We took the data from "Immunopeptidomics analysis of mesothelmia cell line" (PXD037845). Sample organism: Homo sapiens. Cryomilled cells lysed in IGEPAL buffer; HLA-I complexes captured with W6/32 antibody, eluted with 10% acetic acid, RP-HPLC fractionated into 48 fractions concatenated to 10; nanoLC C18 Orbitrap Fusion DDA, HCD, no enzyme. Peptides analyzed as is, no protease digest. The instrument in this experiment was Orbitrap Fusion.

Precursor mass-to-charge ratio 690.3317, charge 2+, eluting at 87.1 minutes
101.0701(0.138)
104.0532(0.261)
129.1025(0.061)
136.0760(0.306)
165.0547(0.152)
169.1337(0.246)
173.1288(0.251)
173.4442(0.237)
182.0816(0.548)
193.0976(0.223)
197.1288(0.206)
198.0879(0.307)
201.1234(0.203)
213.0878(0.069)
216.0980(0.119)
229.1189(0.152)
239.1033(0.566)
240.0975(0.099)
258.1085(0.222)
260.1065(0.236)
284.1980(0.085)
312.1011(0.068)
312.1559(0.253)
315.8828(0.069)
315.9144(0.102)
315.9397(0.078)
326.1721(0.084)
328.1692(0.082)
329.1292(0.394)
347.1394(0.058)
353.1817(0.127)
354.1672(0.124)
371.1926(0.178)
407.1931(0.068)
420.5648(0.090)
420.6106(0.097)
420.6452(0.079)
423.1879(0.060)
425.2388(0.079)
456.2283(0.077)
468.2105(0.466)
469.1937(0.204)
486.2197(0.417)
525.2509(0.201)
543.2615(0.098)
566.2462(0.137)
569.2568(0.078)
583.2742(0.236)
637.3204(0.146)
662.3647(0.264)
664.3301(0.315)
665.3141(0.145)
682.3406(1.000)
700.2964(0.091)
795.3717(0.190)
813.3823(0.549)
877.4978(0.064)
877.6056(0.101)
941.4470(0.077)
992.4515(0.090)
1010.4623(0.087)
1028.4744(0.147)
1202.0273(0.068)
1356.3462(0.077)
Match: QEIDPVMQSLGY
How sure: very strong, 99%
Modifications: none
Molecular formula: C60H94N14O21S
Calculated monoisotopic mass: 1378.6439 Da
Backbone bonds with an ion: 10 of 11
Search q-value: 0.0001
Precursor neutral mass: 1378.649 Da
Interpreted peaks:
101.0701(0.138) a1
104.0532(0.261) immonium M
129.1025(0.061) unassigned
136.0760(0.306) immonium Y
165.0547(0.152) unassigned
169.1337(0.246) int PV-CO
173.1288(0.251) int SL-CO
173.4442(0.237) unassigned
182.0816(0.548) y1
193.0976(0.223) unassigned
197.1288(0.206) int PV
198.0879(0.307) int QS-H2O
201.1234(0.203) int SL
213.0878(0.069) int DP
216.0980(0.119) int QS
229.1189(0.152) int ID
239.1033(0.566) y2
240.0975(0.099) b2-H2O
258.1085(0.222) b2
260.1065(0.236) int MQ
284.1980(0.085) unassigned
312.1011(0.068) unassigned
312.1559(0.253) int DPV
315.8828(0.069) unassigned
315.9144(0.102) unassigned
315.9397(0.078) unassigned
326.1721(0.084) int IDP
328.1692(0.082) int PVM
329.1292(0.394) int MQS-H2O
347.1394(0.058) int MQS
353.1817(0.127) b3-H2O
354.1672(0.124) b3-NH3
371.1926(0.178) b3
407.1931(0.068) unassigned
420.5648(0.090) unassigned
420.6106(0.097) unassigned
420.6452(0.079) unassigned
423.1879(0.060) unassigned
425.2388(0.079) int IDPV
456.2283(0.077) int PVMQ
468.2105(0.466) b4-H2O
469.1937(0.204) b4-NH3
486.2197(0.417) b4
525.2509(0.201) unassigned
543.2615(0.098) int PVMQS
566.2462(0.137) b5-NH3
569.2568(0.078) unassigned
583.2742(0.236) b5
637.3204(0.146) unassigned
662.3647(0.264) unassigned
664.3301(0.315) b6-H2O
665.3141(0.145) b6-NH3
682.3406(1.000) b6
700.2964(0.091) unassigned
795.3717(0.190) b7-H2O
813.3823(0.549) b7
877.4978(0.064) unassigned
877.6056(0.101) unassigned
941.4470(0.077) b8
992.4515(0.090) unassigned
1010.4623(0.087) b9-H2O
1028.4744(0.147) b9
1202.0273(0.068) unassigned
1356.3462(0.077) unassigned